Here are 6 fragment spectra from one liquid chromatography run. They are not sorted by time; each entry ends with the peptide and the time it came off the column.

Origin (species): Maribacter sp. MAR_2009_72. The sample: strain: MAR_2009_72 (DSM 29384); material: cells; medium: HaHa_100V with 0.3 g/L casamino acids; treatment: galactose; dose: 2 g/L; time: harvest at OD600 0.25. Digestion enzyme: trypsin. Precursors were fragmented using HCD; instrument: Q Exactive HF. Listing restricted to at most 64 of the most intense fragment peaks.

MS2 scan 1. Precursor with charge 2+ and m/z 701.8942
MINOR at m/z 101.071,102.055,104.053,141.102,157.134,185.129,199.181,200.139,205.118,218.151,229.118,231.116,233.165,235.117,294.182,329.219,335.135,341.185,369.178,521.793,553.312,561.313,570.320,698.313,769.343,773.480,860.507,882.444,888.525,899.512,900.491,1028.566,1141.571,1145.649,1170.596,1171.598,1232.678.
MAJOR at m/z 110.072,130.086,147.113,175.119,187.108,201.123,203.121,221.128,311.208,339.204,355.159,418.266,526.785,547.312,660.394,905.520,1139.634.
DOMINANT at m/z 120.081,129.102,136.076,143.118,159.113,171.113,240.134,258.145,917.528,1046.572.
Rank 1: GLSVEGSILESIAK
Estimated probability: 0.99
Marked peaks:
- y1 +K, 147.113
- y2 +A, 218.151
- y4 +SI, 418.266
- y5 +E, 547.312
- y6 +L, 660.394
- y7 +I, 773.480
- y8 +S, 860.507
- y9 +G, 917.528
- y10 +E, 1046.572
- y11 +V, 1145.649
- y12 +S, 1232.678
- b2 +GL, 171.113
- b3 +S, 258.145
- y1-H2O, 129.102
- y1-NH3, 130.086
- y2-H2O, 200.139
- y2-NH3, 201.123
- y9-H2O, 899.512
- y9-NH3, 900.491
- y10-H2O, 1028.566
- b3-H2O, 240.134
- b4-H2O, 339.204
- a2, 143.118
- int IA-CO, 157.134
- int SV-CO, 159.113
- int IA, 185.129
- int SV, 187.108
- int VE, 229.118
- imm. E, 102.055
Recorded at 65.6 min

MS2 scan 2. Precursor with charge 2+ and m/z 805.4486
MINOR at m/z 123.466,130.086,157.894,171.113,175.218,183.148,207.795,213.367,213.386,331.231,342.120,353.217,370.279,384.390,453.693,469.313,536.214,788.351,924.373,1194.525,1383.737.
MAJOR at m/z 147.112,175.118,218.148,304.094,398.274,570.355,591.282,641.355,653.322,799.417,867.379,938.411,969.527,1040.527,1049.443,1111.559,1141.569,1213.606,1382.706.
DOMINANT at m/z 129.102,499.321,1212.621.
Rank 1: KVAVAGDGINDAPALAK
Estimated probability: 0.99
Marked peaks:
- y1 +K, 147.112
- y2 +A, 218.148
- y3 +L, 331.231
- y5 +PA, 499.321
- y6 +A, 570.355
- y8 +ND, 799.417
- y10 +GI, 969.527
- y12 +GD, 1141.569
- y13 +A, 1212.621
- y15 +AV, 1382.706
- b4, 398.274
- b5 +A, 469.313
- b7 +GD, 641.355
- b11, 1040.527
- b12 +A, 1111.559
- y1-H2O, 129.102
- y1-NH3, 130.086
- a4, 370.279
- int APAL, 353.217
Recorded at 34.0 min

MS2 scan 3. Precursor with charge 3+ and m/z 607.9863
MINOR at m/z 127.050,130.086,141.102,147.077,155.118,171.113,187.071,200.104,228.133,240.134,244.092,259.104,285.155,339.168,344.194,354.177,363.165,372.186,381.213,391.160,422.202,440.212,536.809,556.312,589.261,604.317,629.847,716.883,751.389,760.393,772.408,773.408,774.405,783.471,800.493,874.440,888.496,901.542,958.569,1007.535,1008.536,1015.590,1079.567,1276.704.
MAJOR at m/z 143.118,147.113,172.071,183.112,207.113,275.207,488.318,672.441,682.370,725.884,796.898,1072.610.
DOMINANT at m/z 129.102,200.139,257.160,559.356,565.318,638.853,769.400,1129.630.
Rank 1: GGGLSSSFGGGGTQIAGGVKK
Estimated probability: 0.99
Marked peaks:
- y1 +K, 147.113
- y2 +K, 275.207
- y5 +GGV, 488.318
- y6 +A, 559.356
- y7 +I, 672.441
- y8 +Q, 800.493
- y9 +T, 901.542
- y10 +G, 958.569
- y11 +G, 1015.590
- y12 +G, 1072.610
- y12++, 536.809
- y13 +G, 1129.630
- y13++, 565.318
- y14 +F, 1276.704
- y14++, 638.853
- y15++ +S, 682.370
- y16++ +S, 725.884
- y17++ +S, 769.400
- b3 +GGG, 172.071
- b4 +L, 285.155
- b5 +S, 372.186
- y1-H2O, 129.102
- y1-NH3, 130.086
- y8-NH3, 783.471
- y13-H2O++, 556.312
- y14-H2O++, 629.847
- y16-H2O++, 716.883
- y17-H2O++, 760.393
- b5-H2O, 354.177
- a4, 257.160
- a5, 344.194
- int GL-CO, 143.118
- int GL, 171.113
- int GGL, 228.133
Recorded at 33.8 min

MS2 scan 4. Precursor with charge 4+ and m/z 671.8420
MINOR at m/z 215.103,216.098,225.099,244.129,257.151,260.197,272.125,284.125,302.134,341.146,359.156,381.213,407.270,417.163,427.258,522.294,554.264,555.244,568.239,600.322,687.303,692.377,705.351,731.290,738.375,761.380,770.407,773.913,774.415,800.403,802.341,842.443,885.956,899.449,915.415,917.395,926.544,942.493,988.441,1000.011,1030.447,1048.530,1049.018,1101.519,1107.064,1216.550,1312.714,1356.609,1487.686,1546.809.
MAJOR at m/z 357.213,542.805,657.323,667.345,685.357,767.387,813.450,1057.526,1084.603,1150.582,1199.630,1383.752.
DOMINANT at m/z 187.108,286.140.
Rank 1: LGDVSVDDLSHYAIDGTIKYDFIK
Estimated probability: 0.99
Marked peaks:
- y2 +IK, 260.197
- y3 +F, 407.270
- y4 +D, 522.294
- y5 +Y, 685.357
- y6 +K, 813.450
- y7 +I, 926.544
- y9 +GT, 1084.603
- y9++, 542.805
- y10 +D, 1199.630
- y10++, 600.322
- y11 +I, 1312.714
- y12 +A, 1383.752
- y12++, 692.377
- y13 +Y, 1546.809
- y13++, 773.913
- y14++ +H, 842.443
- y15++ +S, 885.956
- y16++ +L, 942.493
- y17++ +D, 1000.011
- y18++ +D, 1057.526
- y18+++, 705.351
- y19++ +V, 1107.064
- y19+++, 738.375
- y20++ +S, 1150.582
- y20+++, 767.387
- y21+++ +V, 800.403
- b3 +LGD, 286.140
- b19+++, 667.345
- y18-H2O++, 1048.530
- y18-NH3++, 1049.018
- int VS, 187.108
- int DV, 215.103
- int SH, 225.099
- int GDV, 272.125
- int DVS-H2O, 284.125
- int DVS, 302.134
- int GDVS, 359.156
- int SVDD, 417.163
- int KYDF, 554.264
- y13++ iso1, 774.415
Recorded at 73.2 min

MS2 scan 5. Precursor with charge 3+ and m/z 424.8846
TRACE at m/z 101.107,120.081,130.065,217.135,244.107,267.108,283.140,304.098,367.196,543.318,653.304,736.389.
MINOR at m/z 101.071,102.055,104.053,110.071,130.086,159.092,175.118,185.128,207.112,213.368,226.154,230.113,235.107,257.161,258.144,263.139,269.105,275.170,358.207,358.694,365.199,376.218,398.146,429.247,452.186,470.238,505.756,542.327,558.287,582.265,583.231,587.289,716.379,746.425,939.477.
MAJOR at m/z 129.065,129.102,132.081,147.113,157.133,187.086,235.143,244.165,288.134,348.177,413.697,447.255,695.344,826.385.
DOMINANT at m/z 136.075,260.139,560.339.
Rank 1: VYAIMHEANPK
Estimated probability: 0.99
Marked peaks:
- y1 +K, 147.113
- y2 +P, 244.165
- y3 +N, 358.207
- y4 +A, 429.247
- y5 +E, 558.287
- y6 +H, 695.344
- y6++, 348.177
- y7 +M, 826.385
- y7++, 413.697
- y8 +I, 939.477
- y8++, 470.238
- y9++ +A, 505.756
- y10++ +Y, 587.289
- b2 +VY, 263.139
- b4 +AI, 447.255
- y1-H2O, 129.102
- y1-NH3, 130.086
- y2-H2O, 226.154
- a2, 235.143
- int AI-CO, 157.133
- int AI, 185.128
- int YA-CO, 207.112
- int YA, 235.107
- int HE, 267.108
- int MH, 269.105
- int ANP, 283.140
- int MHE, 398.146
- int HEAN, 452.186
- imm. K, 101.107
- imm. E, 102.055
- imm. M, 104.053
- imm. H, 110.071
- imm. Y, 136.075
Recorded at 26.5 min

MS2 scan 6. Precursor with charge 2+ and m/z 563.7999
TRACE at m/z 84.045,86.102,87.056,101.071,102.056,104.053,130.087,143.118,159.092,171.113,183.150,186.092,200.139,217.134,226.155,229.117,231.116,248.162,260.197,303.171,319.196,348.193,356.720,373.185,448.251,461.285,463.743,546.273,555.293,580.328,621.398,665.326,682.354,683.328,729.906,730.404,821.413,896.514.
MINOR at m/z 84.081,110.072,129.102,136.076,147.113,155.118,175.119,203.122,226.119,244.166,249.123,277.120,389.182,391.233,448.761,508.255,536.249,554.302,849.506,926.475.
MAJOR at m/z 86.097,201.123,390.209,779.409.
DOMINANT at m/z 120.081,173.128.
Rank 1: SLFPQYFPK
Estimated probability: 0.99
Marked peaks:
- y1 +K, 147.113
- y2 +P, 244.166
- y3 +F, 391.233
- y4 +Y, 554.302
- y5 +Q, 682.354
- y6 +P, 779.409
- y6++, 390.209
- y7 +F, 926.475
- y7++, 463.743
- b2 +SL, 201.123
- b3 +F, 348.193
- y1-H2O, 129.102
- y1-NH3, 130.087
- y2-H2O, 226.155
- y5-NH3, 665.326
- a2, 173.128
- prec-NH3++, 555.293
- int PQ, 226.119
- int FPQ, 373.185
- int PQY, 389.182
- int FPQY, 536.249
- imm. Q-NH3, 84.045
- imm. K-NH3, 84.081
- imm. L/I, 86.097
- imm. Q, 101.071
- imm. F, 120.081
- imm. Y, 136.076
Recorded at 57.7 min